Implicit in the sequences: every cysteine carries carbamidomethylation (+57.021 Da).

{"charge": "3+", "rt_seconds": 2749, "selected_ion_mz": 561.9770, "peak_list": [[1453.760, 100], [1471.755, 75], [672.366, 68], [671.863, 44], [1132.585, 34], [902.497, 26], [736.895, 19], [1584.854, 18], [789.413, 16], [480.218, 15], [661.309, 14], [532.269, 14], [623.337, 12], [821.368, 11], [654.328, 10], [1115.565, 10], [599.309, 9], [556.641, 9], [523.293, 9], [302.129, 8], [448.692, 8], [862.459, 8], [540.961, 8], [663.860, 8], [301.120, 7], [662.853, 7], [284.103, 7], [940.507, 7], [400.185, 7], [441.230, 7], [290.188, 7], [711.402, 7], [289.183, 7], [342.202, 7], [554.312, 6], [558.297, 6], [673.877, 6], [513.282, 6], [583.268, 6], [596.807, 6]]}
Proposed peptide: VIEPITEIKEENAAK
Probability: 99%
Modifications: none; Theoretical neutral mass: 1682.9091 Da; Share of listed intensity explained: 68%; Bond coverage: 10 of 14; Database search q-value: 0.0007; Taxon: Flavobacterium johnsoniae; Termini: one end was not made by the enzyme; Order taken from the database: T6-E7, E11-N12, A13-K15
Peak annotations: 289.18 y3, 532.27 y5, 661.31 y6, 789.41 y7, 902.50 y8, 1132.59 y10, 623.34 y11²⁺, 671.86 y12²⁺, 1471.76 y13, 1584.85 y14, 342.20 b3, 1115.57 y10-NH3, 662.85 y12-H2O²⁺, 1453.76 y13-H2O, 672.37 y12²⁺ iso1

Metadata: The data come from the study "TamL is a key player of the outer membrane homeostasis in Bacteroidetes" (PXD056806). Taxonomy: Flavobacterium johnsoniae. Recorded for this sample: medium: CYE medium. Proteins were digested with trypsin. The data come from timsTOF Pro.